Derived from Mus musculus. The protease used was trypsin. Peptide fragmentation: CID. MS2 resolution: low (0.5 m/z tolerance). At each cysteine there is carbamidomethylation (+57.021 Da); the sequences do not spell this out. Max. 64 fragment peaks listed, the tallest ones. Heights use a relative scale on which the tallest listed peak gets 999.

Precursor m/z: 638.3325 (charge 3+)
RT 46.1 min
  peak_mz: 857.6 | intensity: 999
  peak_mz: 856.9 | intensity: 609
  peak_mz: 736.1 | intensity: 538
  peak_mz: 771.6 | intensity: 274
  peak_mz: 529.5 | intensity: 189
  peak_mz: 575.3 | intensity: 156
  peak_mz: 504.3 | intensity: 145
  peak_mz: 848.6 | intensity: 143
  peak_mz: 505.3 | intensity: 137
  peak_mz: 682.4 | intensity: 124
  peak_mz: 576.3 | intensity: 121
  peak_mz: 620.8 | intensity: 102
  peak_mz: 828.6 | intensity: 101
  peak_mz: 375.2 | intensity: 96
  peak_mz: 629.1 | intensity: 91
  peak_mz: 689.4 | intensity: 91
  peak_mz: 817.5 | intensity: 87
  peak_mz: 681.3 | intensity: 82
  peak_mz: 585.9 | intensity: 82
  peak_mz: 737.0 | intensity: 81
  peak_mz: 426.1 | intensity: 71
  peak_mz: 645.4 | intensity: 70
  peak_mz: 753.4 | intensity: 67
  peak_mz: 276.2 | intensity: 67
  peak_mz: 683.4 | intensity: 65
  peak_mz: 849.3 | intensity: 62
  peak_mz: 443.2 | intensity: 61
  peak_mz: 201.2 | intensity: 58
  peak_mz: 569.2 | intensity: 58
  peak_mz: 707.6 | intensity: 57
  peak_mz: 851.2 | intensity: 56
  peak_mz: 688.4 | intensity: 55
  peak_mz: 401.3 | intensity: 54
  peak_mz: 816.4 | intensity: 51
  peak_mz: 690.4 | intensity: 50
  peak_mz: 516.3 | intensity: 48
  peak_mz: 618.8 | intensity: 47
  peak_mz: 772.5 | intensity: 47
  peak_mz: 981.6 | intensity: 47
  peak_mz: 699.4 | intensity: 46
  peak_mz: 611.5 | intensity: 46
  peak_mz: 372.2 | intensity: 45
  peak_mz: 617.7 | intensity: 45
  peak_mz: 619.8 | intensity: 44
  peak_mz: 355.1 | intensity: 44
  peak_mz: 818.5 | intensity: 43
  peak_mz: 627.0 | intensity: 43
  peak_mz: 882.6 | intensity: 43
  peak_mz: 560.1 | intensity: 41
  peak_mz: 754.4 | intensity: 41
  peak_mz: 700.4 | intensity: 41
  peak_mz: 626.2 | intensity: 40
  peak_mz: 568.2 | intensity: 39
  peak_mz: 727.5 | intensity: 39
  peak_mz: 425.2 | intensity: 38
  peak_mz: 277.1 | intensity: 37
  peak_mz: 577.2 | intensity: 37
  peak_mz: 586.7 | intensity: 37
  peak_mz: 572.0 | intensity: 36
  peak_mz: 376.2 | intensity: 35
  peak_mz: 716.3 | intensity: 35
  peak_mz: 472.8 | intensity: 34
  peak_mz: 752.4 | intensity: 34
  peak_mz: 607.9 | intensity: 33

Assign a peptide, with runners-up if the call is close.
SLGNAGNEIGRQAEDIIR 0.99

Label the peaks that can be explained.
355.1 -> b4-NH3; 372.2 -> b4; 401.3 -> y3; 425.2 -> b5-H2O; 443.2 -> b5; 516.3 -> y4; 529.5 -> y9 2+; 585.9 -> y10 2+; 645.4 -> y5; 707.6 -> y12 2+; 716.3 -> y6; 736.1 -> y13 2+; 771.6 -> y14 2+; 828.6 -> y15 2+; 856.9 -> y16 2+

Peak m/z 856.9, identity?
At m/z 856.9: y16 2+, corresponding to the last 16 residues (GNAGNEIGRQAEDIIR), charge 2+.

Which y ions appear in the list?
y3, y4, y5, y6, y9, y10, y12, y13, y14, y15 and y16.

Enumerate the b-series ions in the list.
b4 and b5.

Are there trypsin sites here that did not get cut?
1, on the C-terminal side of R11.